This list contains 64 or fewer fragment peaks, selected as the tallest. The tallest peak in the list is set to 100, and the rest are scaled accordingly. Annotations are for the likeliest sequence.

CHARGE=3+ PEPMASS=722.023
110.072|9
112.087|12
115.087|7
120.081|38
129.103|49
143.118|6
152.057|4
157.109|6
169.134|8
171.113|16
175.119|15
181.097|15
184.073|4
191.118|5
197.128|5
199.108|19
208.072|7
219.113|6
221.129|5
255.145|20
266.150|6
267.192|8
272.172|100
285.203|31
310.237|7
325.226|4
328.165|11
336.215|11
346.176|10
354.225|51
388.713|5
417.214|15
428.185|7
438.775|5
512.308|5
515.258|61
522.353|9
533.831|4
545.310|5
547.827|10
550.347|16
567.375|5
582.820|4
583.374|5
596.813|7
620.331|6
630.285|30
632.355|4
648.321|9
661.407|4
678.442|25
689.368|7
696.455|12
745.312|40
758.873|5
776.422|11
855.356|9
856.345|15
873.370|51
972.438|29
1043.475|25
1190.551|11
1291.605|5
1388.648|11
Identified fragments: 175.119 [y(1)], 272.172 [y(2)], 515.258 [y(5)], 630.285 [y(6)], 745.312 [y(7)], 873.370 [y(8)], 972.438 [y(9)], 1043.475 [y(10)], 1190.551 [y(11)], 1388.648 [y(13)], 758.873 [y(14)++], 285.203 [b(2)], 648.321 [b(5)], 776.422 [b(6)], 388.713 [b(6)++], 596.813 [b(10)++], 157.109 [y(1)-H2O], 255.145 [y(2)-NH3], 855.356 [y(8)-H2O], 856.345 [y(8)-NH3], 428.185 [y(8)-H2O++], 267.192 [b(2)-H2O], 354.225 [b(3)-H3PO4], 550.347 [b(5)-H3PO4], 678.442 [b(6)-H3PO4], 438.775 [b(8)-H3PO4++], 512.308 [b(9)-H3PO4++], 547.827 [b(10)-H3PO4++], 620.331 [a(5)], 689.368 [precursor-H3PO4+++], 143.118 [AV-CO internal], 169.134 [PV-CO internal], 171.113 [AV internal], 181.097 [PT-H2O internal], 191.118 [FA-CO internal], 197.128 [PV internal], 199.108 [PT internal], 219.113 [FA internal], 325.226 [PVK internal], 328.165 [PTF-H2O internal], 346.176 [PTF internal], 417.214 [PTFA internal], 112.087 [imm R-NH3], 120.081 [imm F]
Candidate peptides:
1. RKS(ph)PVKPTFAVQDDGGEPR (99%)
Mods: phosphorylation on S3
Calculated monoisotopic mass: 2163.0474 Da
Matched intensity: 83%
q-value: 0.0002
Protein: Altered inheritance of mitochondria protein 21 (NCU04757, Q7S696)
Protein positions: 334-352
Protein's organism: Neurospora crassa
Measured neutral mass: 2163.047 Da
Order taken from the database: R1-K2, S3-V5, P7-T8, G15-E17

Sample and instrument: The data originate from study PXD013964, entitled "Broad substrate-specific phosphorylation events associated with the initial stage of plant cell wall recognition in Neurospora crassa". Sample source (organism): Neurospora crassa. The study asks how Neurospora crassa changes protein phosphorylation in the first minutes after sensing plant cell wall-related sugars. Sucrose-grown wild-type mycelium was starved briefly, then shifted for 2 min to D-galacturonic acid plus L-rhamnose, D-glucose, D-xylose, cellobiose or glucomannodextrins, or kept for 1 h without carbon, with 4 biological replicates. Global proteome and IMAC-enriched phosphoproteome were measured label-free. The protease used was trypsin. The experiment used Q Exactive as its mass spectrometer.